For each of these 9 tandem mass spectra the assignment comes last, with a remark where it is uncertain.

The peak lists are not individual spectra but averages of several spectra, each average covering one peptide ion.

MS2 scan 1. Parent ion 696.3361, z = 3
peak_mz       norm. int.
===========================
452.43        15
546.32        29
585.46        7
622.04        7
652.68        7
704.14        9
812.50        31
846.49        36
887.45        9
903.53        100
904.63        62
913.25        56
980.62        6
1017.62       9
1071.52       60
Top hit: YVAAYLMC(cam)VLGGNENPSTK, 90%
Molecular formula: C91H143N23O29S2
Theoretical neutral mass: 2085.9863 Da
Bond coverage: 7 of 18
Residues the ladder does not order: Y1-V2, A3-L6, C8-V9, G12-E14, N15-K19
Peaks accounted for: {"y9²⁺": 452.43, "y5": 546.32, "y13²⁺": 704.14, "b7": 812.50, "y8": 846.49, "y9": 903.53, "y9 13C": 904.63, "y17²⁺": 913.25, "b9": 1071.52}

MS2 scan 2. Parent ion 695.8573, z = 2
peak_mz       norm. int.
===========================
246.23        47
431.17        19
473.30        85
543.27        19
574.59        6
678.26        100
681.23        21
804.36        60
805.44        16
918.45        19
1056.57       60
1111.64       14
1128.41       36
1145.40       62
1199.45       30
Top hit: GNYIENINNIAR, 90%
Molecular formula: C59H95N19O20
Theoretical neutral mass: 1389.7001 Da
Bond coverage: 4 of 11
Residues the ladder does not order: G1-Y3, I4-I7, N9-I10, A11-R12
Peaks accounted for: {"y2": 246.23, "b4-NH3": 431.17, "y4": 473.30, "b7": 804.36, "b7 13C": 805.44, "b8": 918.45, "y9": 1056.57, "b10": 1145.40}

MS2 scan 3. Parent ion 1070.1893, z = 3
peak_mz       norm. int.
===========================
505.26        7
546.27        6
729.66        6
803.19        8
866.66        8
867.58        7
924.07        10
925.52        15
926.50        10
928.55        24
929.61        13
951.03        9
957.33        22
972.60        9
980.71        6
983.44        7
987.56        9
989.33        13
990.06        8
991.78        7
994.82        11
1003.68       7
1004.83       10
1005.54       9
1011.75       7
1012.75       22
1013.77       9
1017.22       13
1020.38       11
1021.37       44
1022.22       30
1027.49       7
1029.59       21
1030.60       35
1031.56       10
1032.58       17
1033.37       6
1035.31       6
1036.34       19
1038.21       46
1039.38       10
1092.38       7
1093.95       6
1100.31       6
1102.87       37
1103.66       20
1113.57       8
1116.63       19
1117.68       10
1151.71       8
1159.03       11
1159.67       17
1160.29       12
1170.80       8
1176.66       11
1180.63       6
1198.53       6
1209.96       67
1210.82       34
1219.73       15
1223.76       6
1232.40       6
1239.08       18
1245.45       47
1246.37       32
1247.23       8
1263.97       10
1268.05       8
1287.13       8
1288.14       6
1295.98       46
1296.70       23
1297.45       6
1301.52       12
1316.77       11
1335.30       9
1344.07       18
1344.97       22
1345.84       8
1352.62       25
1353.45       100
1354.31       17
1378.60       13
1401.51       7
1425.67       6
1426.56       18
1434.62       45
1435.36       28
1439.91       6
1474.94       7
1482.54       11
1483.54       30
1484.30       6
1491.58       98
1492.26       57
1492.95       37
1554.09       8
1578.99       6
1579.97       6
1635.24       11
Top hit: NINYNTATLEDIIENEVFEEKPIENEK, 99%
Molecular formula: C140H218N34O52
Theoretical neutral mass: 3207.5459 Da
Bond coverage: 12 of 26
Residues the ladder does not order: N1-I2, I13-E20, K21-K27
Peaks accounted for: {"b4": 505.26, "y15²⁺": 924.07, "y16²⁺": 980.71, "b9-H2O": 987.56, "y25³⁺": 994.82, "b9": 1005.54, "y17²⁺": 1038.21, "y18²⁺": 1102.87, "y19²⁺": 1159.03, "b20²⁺": 1176.66, "y20²⁺": 1209.96, "y21²⁺": 1245.45, "y22²⁺": 1295.98, "y23²⁺": 1352.62, "y24²⁺": 1434.62, "y25²⁺": 1491.58}

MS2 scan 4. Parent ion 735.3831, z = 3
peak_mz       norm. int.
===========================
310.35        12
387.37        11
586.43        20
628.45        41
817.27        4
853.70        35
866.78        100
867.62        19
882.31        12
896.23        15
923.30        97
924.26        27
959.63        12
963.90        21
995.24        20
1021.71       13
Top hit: YPVLLSNGDKVNEFEIPGGR, 90%
Molecular formula: C99H154N26O31
Theoretical neutral mass: 2203.1273 Da
Bond coverage: 6 of 19
Residues the ladder does not order: Y1-V3, S6-D9, K10-F14, I16-R20
Peaks accounted for: {"b5": 586.43, "y6": 628.45, "b15²⁺": 853.70, "y16²⁺": 866.78, "y17²⁺": 923.30, "b9": 959.63, "y18-H2O²⁺ or y18-NH3²⁺": 963.90}

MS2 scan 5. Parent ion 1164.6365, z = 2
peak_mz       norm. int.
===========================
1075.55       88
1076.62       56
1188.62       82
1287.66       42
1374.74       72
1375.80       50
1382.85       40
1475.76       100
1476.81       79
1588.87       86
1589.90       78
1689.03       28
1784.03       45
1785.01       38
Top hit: KIEGVNVLTSVIESAQDVADLK, 90%
Molecular formula: C101H174N26O36
Theoretical neutral mass: 2327.2584 Da
Bond coverage: 8 of 21
Residues the ladder does not order: K1-V7, S14-D17, V18-K22
Peaks accounted for: {"y10": 1075.55, "y10 13C": 1076.62, "y11": 1188.62, "y12": 1287.66, "y13": 1374.74, "y13 13C": 1375.80, "b13": 1382.85, "y14": 1475.76, "y14 13C": 1476.81, "y15": 1588.87, "y15 13C": 1589.90, "b17": 1784.03, "b17 13C": 1785.01}

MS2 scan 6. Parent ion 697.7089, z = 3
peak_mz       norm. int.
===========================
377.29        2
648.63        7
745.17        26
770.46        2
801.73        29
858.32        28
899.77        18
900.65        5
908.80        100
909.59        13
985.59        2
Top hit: FQTLLYDIIHSNELGSIK, 60%
Peaks accounted for: {"b3": 377.29, "y17³⁺": 648.63, "y13²⁺": 745.17, "y14²⁺": 801.73, "y15²⁺": 858.32, "y16-H2O²⁺": 899.77, "y16²⁺": 908.80}

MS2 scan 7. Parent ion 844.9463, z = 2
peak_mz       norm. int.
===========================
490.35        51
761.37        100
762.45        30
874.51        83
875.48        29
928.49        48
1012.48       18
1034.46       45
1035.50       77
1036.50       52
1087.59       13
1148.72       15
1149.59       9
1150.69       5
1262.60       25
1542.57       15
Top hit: NPFDEVIITGLGNATK, 90%
Molecular formula: C75H121N19O25
Theoretical neutral mass: 1687.8781 Da
Bond coverage: 4 of 15
Residues the ladder does not order: N1-I7, T9-L11, G12-T15
Peaks accounted for: {"y5": 490.35, "y8": 761.37, "y8 13C": 762.45, "y9": 874.51, "y9 13C": 875.48, "b8": 928.49, "b9-NH3": 1012.48, "b15": 1542.57}

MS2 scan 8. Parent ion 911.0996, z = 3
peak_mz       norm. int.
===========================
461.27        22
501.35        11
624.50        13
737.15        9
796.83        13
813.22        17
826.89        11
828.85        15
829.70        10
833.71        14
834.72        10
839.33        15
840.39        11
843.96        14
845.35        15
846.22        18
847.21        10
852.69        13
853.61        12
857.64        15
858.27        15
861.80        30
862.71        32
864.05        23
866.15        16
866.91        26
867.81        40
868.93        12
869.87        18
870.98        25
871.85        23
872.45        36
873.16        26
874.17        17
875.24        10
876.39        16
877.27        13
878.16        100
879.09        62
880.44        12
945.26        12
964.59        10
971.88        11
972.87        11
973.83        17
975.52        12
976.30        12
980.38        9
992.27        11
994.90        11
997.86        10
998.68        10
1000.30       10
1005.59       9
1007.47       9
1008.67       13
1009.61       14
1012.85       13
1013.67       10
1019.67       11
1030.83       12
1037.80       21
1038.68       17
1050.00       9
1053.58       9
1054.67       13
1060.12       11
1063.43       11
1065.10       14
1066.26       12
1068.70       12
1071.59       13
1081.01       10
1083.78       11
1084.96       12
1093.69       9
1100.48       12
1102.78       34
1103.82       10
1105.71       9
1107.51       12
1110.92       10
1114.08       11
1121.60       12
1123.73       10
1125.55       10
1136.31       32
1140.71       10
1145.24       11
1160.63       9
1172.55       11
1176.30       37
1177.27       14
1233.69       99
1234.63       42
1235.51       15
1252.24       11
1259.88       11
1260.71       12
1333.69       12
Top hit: LVYEGEVVDMVVEENEC(cam)LYSLNK, 90%
Molecular formula: C119H187N27O42S2
Theoretical neutral mass: 2730.2768 Da
Bond coverage: 5 of 22
Residues the ladder does not order: L1-E4, G5-V12, N15-L18, S20-K23
Peaks accounted for: {"y4": 461.27, "y5": 624.50, "b18²⁺": 1054.67, "y19²⁺": 1114.08, "b19²⁺": 1136.31, "y9": 1140.71, "b12": 1333.69}

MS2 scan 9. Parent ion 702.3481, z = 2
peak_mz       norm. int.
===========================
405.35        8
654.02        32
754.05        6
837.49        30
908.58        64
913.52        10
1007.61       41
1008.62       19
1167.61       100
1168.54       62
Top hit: VHC(cam)VAAFQWASK, 90%
Molecular formula: C64H94N18O16S
Theoretical neutral mass: 1402.6816 Da
Bond coverage: 5 of 11
Residues the ladder does not order: V1-H2, A6-Q8, W9-K12
Peaks accounted for: {"y7": 837.49, "y8": 908.58, "b8": 913.52, "y9": 1007.61, "y9 13C": 1008.62, "y10": 1167.61, "y10 13C": 1168.54}

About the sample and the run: Organism of origin: Plasmodium falciparum. The peptide ions were fragmented by CID. MS2 resolution: low (0.5 m/z tolerance).